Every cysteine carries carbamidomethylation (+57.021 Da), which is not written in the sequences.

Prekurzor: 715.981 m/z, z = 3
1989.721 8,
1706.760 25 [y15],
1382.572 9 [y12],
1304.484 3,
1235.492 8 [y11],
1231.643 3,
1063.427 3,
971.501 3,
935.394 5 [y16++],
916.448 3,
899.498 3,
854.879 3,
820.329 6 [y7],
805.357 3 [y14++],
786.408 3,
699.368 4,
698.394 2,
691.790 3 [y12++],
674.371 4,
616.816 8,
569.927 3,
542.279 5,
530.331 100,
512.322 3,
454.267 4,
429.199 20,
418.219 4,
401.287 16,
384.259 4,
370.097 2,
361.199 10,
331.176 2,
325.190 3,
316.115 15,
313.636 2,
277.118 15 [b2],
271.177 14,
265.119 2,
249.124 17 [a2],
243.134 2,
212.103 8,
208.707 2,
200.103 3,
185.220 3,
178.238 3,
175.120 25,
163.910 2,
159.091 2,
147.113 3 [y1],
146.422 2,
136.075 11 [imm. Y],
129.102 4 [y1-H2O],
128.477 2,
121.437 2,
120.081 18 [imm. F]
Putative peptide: FEYPNIFGDKDGDEDQEK - 90%
Formula: C94H132N22O36
Calculated mass: 2144.9175 Da
Explained intensity: 29%
Bonds covered: 7 of 17
Protein: Large ribosomal subunit protein uL23m (LOC113503410, A0A7E5WKE2)
Observed mass: 2144.921 Da

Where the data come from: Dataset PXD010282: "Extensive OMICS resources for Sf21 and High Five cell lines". Species in the dataset: Spodoptera frugiperda and Trichoplusia ni. Sample conditions: strain: High Five; material: cells; extract: tryptic peptides, high pH reversed-phase prefractionated; method: MaxQuant Andromeda peak list, HCD FTMS. Enzymatic digestion was performed using trypsin. Note that fragments of known charge are reported as if singly charged.